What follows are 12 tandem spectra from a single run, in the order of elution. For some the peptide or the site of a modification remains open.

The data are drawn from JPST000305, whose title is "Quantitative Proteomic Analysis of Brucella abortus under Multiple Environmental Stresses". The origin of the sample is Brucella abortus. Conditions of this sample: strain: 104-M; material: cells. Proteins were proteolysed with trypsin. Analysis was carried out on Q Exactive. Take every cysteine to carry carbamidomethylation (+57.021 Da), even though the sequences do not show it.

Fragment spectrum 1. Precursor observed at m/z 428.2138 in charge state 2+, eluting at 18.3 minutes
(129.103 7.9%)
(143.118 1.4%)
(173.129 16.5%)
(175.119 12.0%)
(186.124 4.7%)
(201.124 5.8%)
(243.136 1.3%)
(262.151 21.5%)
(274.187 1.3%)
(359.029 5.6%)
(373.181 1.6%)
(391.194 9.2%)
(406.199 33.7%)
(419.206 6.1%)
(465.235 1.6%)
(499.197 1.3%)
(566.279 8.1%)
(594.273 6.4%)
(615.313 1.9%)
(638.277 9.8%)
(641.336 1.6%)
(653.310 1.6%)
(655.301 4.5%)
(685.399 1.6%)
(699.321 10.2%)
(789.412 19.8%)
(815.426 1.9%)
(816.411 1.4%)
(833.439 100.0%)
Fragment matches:
mz,ion
173.13,a(2)
175.12,y(1)
201.12,b(2)
262.15,y(2)
373.18,y(3)-H2O
391.19,y(3)
419.21,precursor-H2O 2+
465.24,b(4)
566.28,a(5)
594.27,b(5)
638.28,y(5)-NH3
655.30,y(5)
Proposed peptide: TVLEESR, carrying a sodium ion in place of a proton (+21.982 Da) at an undetermined site - 90%

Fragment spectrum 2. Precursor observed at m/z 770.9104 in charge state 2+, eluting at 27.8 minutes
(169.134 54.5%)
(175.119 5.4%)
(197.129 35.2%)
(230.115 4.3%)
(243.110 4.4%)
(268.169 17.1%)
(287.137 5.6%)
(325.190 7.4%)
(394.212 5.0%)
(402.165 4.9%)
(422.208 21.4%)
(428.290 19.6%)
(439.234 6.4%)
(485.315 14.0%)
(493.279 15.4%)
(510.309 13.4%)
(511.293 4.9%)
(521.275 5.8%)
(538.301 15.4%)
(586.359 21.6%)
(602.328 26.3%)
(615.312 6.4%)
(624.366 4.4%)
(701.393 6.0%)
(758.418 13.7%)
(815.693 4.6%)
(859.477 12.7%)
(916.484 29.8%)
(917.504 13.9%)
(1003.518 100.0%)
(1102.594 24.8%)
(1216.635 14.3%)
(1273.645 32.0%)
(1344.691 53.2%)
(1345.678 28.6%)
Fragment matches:
mz,ion
169.13,a(2)
175.12,y(1)
197.13,b(2)
243.11,int(AGN)
268.17,b(3)
325.19,b(4)
422.21,b(5)-NH3
439.23,b(5)
510.31,a(6)
521.28,b(6)-NH3
538.30,b(6)
602.33,y(6)
701.39,y(7)
758.42,y(8)
859.48,y(9)
916.48,y(10)
1003.52,y(11)
1102.59,y(12)
1216.64,y(13)
1273.65,y(14)
1344.69,y(15)
Proposed peptide: PVAGNVSGTGVGPTTAR - 99%

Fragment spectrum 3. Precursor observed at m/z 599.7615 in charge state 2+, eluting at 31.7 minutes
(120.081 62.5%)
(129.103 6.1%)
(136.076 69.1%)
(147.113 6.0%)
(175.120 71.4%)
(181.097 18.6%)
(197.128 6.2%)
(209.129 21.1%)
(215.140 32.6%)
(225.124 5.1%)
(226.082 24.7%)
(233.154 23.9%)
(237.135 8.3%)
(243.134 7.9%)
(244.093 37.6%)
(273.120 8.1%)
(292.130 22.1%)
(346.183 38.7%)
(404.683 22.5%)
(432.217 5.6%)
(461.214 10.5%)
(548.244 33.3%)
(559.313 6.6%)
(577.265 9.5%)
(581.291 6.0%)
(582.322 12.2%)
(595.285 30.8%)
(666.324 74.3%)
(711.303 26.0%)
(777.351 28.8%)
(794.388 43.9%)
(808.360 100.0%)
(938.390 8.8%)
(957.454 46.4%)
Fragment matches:
mz,ion
120.08,imm(F)
136.08,imm(Y)
175.12,y(1)
226.08,b(2)-H2O
244.09,b(2)
346.18,y(3)
404.68,y(7) 2+
461.21,y(4)
548.24,y(5)
711.30,y(6)
808.36,y(7)
Proposed peptide: ENFPYSN(deam)GNR - 95%

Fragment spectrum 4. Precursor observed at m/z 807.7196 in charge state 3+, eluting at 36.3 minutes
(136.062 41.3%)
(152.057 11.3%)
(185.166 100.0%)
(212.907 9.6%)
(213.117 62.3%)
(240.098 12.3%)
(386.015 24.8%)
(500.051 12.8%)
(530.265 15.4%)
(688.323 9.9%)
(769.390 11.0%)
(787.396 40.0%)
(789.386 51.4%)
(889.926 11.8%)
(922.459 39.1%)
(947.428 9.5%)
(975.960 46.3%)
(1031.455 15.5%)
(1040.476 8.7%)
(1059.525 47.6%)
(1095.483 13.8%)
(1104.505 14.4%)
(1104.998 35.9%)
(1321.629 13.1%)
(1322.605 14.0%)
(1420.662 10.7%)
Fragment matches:
mz,ion
185.17,a(2)
530.27,y(8) 2+
889.93,y(14) 2+
922.46,y(7)
947.43,y(15) 2+
975.96,y(16) 2+
1031.46,y(17)-NH3 2+
1059.53,y(8)
1095.48,y(18)-H2O 2+
1104.51,y(18) 2+
1105.00,y(18) 2+ isotope
1321.63,y(10)
1420.66,y(11)
Proposed peptide: IVEQGDTEQVFDHPREEYTK via the M+1 peak - 90%

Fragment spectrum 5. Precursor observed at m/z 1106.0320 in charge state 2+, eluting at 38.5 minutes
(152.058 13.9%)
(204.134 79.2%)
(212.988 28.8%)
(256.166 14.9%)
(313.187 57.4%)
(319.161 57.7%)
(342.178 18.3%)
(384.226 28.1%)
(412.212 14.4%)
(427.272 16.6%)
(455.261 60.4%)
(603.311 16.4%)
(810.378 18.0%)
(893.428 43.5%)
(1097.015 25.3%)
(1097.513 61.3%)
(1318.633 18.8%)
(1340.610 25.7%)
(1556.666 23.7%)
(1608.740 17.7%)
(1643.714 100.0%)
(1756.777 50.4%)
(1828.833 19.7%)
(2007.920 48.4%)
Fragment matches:
mz,ion
204.13,y(2)
256.17,int(AAL)
313.19,b(3)
319.16,y(3)
342.18,int(AQAA)
384.23,b(4)
455.26,b(5)
603.31,y(6)
893.43,b(9)
1097.02,precursor-H2O 2+
1097.51,precursor-NH3 2+
1318.63,y(14)
1556.67,y(16)
1608.74,b(17)
1643.71,y(17)
1756.78,y(18)
2007.92,b(21)
Proposed peptide: IAQAALSTDGSSEAVANANVDGK + a sodium ion in place of a proton (+21.982 Da) (site open) - 40%

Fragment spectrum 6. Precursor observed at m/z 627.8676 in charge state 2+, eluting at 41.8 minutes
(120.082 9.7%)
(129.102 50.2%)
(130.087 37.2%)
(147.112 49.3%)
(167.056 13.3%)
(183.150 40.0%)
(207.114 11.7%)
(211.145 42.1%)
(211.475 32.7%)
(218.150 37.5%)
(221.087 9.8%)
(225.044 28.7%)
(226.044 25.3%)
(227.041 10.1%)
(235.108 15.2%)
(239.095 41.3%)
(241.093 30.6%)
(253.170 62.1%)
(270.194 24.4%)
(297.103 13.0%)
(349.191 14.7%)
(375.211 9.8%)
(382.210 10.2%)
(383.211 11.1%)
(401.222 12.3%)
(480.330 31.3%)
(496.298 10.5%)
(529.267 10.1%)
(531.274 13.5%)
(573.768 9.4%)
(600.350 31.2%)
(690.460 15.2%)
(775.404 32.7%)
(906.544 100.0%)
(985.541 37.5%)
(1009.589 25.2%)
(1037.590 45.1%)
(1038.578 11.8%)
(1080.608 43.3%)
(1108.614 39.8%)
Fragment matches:
mz,ion
129.10,y(1)-H2O
130.09,y(1)-NH3
147.11,y(1)
183.15,int(PI-CO)
211.15,int(PI)
218.15,y(2)
253.17,b(2)-NH3
270.19,b(2)
349.19,y(3)
480.33,b(4)
690.46,b(6)
775.40,y(7)
906.54,b(8)
985.54,y(9)
1009.59,a(9)
1037.59,b(9)
1108.61,b(10)
Proposed peptide: IRPIPLSEMAK - 99%

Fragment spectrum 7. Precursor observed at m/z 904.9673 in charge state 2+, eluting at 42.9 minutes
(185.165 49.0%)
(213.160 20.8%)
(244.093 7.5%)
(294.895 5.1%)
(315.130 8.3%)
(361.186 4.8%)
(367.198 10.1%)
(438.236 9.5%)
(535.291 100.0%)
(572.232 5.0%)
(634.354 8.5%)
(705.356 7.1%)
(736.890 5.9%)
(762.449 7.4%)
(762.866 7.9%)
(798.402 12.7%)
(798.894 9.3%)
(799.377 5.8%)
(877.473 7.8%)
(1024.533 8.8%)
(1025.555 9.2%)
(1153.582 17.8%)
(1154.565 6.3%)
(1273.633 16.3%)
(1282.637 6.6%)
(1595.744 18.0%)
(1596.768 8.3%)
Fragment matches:
mz,ion
185.17,a(2)
213.16,b(2)
244.09,int(ADG)
315.13,int(ADGA)
367.20,y(3)
438.24,y(4)
535.29,y(5)
634.35,y(6)
705.36,y(13) 2+
762.45,y(7)
762.87,y(14) 2+
798.40,y(15) 2+
877.47,y(8)
1024.53,y(9)
1153.58,y(10)
1273.63,b(12)
1595.74,y(15)
Proposed peptide: VIADGAQEFDKVPAGYK via the M+1 peak - 99%

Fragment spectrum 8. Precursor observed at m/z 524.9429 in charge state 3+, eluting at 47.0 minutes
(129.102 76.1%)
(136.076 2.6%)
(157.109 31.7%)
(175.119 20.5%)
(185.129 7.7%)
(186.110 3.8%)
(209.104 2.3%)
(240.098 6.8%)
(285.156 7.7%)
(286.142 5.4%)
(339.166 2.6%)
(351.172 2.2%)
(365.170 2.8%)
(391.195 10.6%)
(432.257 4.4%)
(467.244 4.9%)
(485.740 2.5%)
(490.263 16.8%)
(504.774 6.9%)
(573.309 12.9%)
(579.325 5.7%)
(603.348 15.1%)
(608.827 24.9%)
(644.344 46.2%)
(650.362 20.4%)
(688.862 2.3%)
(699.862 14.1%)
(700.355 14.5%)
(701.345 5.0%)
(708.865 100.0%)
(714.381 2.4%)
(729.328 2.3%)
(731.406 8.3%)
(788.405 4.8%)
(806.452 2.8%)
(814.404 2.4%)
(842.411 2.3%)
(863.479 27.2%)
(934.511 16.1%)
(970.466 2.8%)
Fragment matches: none made
Proposed peptide: unknown

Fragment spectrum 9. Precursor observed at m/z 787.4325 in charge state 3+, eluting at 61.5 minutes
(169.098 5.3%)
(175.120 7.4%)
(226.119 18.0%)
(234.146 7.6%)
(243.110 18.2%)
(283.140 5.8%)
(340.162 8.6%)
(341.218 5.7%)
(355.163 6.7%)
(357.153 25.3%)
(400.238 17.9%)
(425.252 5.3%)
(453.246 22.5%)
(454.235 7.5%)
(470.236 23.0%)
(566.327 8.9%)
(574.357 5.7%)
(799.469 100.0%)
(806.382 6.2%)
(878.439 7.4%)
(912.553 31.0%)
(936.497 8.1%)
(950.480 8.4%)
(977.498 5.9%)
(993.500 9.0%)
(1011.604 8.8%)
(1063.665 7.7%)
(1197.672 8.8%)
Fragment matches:
mz,ion
169.10,int(PA)
226.12,int(PQ)
234.15,y(2)
243.11,b(2)
283.14,int(PQG)
340.16,int(PQN)
341.22,int(NII)
355.16,int(PAGE)
357.15,b(3)
400.24,y(7) 2+
453.25,int(QNLP)
470.24,b(4)
566.33,int(PQNII)
574.36,y(5)
799.47,y(7)
806.38,b(8)-NH3
912.55,y(8)
936.50,b(9)
Proposed peptide: NQNLPQGALGPAGEVIPQNIISK via the M+2 peak - 99%

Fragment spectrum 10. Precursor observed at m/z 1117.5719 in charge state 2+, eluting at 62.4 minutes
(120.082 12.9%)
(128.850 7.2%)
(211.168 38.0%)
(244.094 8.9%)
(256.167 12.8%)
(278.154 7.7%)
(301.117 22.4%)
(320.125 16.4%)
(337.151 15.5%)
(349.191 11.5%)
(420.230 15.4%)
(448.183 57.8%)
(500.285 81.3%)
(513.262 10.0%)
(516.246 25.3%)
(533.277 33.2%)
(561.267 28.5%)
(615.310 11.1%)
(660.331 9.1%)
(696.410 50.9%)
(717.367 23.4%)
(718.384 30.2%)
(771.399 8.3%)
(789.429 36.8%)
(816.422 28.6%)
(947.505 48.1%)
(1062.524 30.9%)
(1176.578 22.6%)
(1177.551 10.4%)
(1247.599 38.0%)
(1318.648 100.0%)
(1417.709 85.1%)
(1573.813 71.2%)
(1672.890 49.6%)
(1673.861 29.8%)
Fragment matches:
mz,ion
120.08,imm(F)
244.09,int(DQ)
256.17,int(VGV)
278.15,y(2)
301.12,int(GDQ)
320.13,b(3)
349.19,y(3)
420.23,y(4)
448.18,b(4)
561.27,b(5)
615.31,y(14)-H2O 2+
660.33,b(6)
717.37,b(7)
718.38,y(8)
789.43,y(9)
816.42,b(8)
947.51,y(11)
1062.52,y(12)
1176.58,y(13)
1247.60,y(14)
1318.65,y(15)
1417.71,y(16)
1573.81,y(18)
1672.89,y(19)
Proposed peptide: FGDQIVGVVAANDGTAGGAIAAMK via the M+1 peak - 99%

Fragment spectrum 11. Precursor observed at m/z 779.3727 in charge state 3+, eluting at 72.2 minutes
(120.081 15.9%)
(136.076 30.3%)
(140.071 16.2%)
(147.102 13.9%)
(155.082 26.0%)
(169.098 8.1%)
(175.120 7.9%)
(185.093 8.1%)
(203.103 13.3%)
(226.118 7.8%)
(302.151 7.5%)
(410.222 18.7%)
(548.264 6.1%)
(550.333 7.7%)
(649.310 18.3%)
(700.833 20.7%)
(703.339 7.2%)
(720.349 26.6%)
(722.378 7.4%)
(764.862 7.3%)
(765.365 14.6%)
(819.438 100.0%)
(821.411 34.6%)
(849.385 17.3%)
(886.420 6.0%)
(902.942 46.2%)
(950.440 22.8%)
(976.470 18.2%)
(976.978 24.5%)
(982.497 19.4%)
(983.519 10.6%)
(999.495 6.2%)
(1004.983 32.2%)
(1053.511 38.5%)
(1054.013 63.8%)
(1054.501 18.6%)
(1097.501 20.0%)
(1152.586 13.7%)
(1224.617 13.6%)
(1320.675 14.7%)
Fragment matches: none made
Proposed peptide: unassigned

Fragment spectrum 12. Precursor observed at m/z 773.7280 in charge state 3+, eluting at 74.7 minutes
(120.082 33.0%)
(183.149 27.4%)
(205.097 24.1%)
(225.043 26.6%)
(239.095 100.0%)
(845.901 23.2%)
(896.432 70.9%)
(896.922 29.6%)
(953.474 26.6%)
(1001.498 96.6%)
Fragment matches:
mz,ion
120.08,imm(F)
205.10,b(2)
845.90,y(15) 2+
896.43,y(16) 2+
1001.50,y(18) 2+
Proposed peptide: FGLPITDNFSAGIAYNLVQEK, carrying a sodium ion in place of a proton (+21.982 Da) at an undetermined site - 40%